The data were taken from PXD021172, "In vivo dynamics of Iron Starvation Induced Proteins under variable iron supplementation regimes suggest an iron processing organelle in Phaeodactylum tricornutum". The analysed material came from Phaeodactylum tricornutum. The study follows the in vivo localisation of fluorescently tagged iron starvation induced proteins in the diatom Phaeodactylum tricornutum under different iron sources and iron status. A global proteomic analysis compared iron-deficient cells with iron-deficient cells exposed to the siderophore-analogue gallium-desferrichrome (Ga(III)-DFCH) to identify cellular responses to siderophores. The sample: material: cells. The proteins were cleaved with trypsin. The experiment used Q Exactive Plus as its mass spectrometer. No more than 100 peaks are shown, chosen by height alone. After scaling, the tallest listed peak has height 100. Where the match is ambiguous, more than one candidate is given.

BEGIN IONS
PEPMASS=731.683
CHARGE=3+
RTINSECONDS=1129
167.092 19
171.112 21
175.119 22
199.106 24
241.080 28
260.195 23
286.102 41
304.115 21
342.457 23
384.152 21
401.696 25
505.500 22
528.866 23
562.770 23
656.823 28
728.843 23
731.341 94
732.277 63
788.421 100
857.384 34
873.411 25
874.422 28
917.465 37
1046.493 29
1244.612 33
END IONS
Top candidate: SSELM[+15.9949]KQEPTEESNQAQIK
Match confidence: very likely
Modified residues: oxidation on M5
Share of listed intensity explained: 43%
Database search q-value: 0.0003
Protein: Bromo domain-containing protein (PHATRDRAFT_44609, B7FUN5)
Location: 298-316
Taxon: Phaeodactylum tricornutum
Stretches of unproven order: S1-E3, L4-E8, T10-E11, S13-Q17, I18-K19
Peak assignments:
y2 260.195
y7 788.421
y8 917.465
y11 1244.612
b3 304.115
b9 1046.493
b3-H2O 286.102
b7-H2O++ 401.696
int(PT-CO) 171.112
int(PT) 199.106